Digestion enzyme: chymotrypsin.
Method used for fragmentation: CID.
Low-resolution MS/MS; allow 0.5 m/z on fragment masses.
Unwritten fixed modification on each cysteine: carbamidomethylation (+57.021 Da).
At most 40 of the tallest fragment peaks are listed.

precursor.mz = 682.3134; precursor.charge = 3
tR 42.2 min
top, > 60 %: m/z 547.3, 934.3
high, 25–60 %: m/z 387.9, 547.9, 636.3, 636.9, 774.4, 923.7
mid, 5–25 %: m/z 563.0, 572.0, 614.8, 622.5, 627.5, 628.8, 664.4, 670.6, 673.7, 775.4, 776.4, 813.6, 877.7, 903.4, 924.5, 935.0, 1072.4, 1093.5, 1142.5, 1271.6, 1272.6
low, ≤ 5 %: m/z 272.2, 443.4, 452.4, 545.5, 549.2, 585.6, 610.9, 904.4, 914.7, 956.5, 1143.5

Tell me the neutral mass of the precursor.
2043.918 Da, where the mass equals 3 times (m/z − 1.00728).

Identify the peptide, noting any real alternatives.
AQPKAEDDTWEPEQKLC
Estimated confidence: near certain, 99%

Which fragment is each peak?
387.9 is y6^2+; 452.4 is y7^2+; 545.5 is y8^2+; 547.9 is y4; 563.0 is b10-H2O^2+; 572.0 is b10^2+; 627.5 is b11-H2O^2+; 636.3 is b11^2+; 774.4 is y6; 813.6 is b14^2+; 877.7 is b15^2+; 903.4 is y7; 904.4 is y7 isotope; 923.7 is y15^2+; 934.3 is b16^2+; 956.5 is b9; 1072.4 is y8-NH3; 1142.5 is b10; 1143.5 is b10 isotope; 1271.6 is b11; 1272.6 is b11 isotope

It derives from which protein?
Pro-epidermal growth factor (EGF, P01133), residues 302 to 318.

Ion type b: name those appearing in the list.
b9, b10, b11, b14, b15 and b16.

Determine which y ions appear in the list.
y4, y6, y7, y8 and y15.

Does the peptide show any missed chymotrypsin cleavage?
It contains 2, located after W10 and L16.